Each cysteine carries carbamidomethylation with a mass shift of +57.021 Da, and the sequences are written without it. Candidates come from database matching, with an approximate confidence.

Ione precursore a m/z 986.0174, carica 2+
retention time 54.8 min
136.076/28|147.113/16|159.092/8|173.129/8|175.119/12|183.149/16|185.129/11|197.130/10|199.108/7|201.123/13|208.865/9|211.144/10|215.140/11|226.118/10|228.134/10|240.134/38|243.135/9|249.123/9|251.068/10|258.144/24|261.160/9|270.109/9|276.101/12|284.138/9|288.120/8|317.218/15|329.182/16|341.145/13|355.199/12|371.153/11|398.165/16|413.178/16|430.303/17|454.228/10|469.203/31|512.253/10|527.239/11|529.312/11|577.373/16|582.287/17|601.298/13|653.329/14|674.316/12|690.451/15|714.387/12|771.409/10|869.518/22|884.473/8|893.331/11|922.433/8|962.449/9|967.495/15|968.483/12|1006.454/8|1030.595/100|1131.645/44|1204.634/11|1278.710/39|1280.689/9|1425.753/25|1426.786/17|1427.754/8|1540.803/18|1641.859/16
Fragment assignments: y1 147.113, a2 173.129, b2 201.123, y3 317.218, internal PQD 341.145, y4 430.303, internal PQDL 454.228, y5 577.373, internal PQDLF 601.298, y6 690.451, internal PQDLFL 714.387, y9 1030.595, y10 1131.645, y11 1278.710, y13 1540.803, y14 1641.859
Top candidate: SIETDFFTPQDLFLGIK, high, 90%
Molecular formula: C93H139N19O28; Error: +8.4 ppm; Bond coverage: 11 of 16; Protein match: Peroxidase (pdam_00000345, A0A3M6UJ75); Protein positions: 413-429; Measured neutral mass: 1970.020 Da

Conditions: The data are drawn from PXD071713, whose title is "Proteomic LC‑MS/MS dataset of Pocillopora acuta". The material is from Pocillopora acuta. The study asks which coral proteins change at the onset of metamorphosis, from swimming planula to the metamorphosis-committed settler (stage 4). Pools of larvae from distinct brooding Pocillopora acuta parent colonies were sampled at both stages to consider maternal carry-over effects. Sample conditions: material: whole larvae (pool of 10); time: stage 4 settler. The proteins were cleaved with trypsin. Peptides were fragmented with HCD and the spectra were recorded on Q Exactive HF.